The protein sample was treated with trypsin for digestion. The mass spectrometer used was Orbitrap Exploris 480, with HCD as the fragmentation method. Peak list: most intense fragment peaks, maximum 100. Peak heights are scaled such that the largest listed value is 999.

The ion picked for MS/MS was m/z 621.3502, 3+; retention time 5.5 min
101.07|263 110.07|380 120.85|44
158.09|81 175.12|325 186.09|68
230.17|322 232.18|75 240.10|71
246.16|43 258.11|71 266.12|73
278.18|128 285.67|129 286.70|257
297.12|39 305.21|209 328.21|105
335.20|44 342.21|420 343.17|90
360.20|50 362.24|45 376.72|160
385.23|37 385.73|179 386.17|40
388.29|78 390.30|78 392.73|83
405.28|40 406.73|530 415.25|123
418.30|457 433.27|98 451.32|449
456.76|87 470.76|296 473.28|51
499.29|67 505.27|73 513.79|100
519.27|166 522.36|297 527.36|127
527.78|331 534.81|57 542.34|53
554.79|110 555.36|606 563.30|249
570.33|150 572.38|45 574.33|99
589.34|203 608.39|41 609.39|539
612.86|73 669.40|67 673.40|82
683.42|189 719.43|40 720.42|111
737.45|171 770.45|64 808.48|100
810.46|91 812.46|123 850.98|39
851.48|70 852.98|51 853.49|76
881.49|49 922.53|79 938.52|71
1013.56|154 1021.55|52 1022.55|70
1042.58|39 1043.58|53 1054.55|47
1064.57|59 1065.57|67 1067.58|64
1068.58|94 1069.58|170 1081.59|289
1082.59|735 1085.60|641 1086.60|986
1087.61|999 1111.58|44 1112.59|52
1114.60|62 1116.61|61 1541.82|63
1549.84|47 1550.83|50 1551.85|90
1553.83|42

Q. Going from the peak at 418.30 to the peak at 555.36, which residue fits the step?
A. The two peaks differ by 137.06; this matches histidine (H), residue mass 137.06.

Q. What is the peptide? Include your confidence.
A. (+304.21)-LHQEQNAQSAK(+304.21)
Posterior probability: 99%

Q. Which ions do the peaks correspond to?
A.
101.07: immonium Q
110.07: immonium H
278.18: b2^2
305.21: tag ion
342.21: b3^2
386.17: int(QEQ)
390.30: a1
406.73: b4^2
418.30: b1
451.32: y1
470.76: b5^2
519.27: b6-NH3^2
522.36: y2
527.36: a2
527.78: b6^2
554.79: b7-NH3^2
555.36: b2
563.30: b7^2
609.39: y3
683.42: b3
719.43: y4-H2O
720.42: y4-NH3
737.45: y4
808.48: y5
812.46: b4
922.53: y6
1054.55: b6

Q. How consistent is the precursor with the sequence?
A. The expected m/z is 621.3507, making the error -0.8 ppm.

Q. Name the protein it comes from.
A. Kinesin-like protein KIF16B (Kif16b, B1AVY7), residues 732 to 742.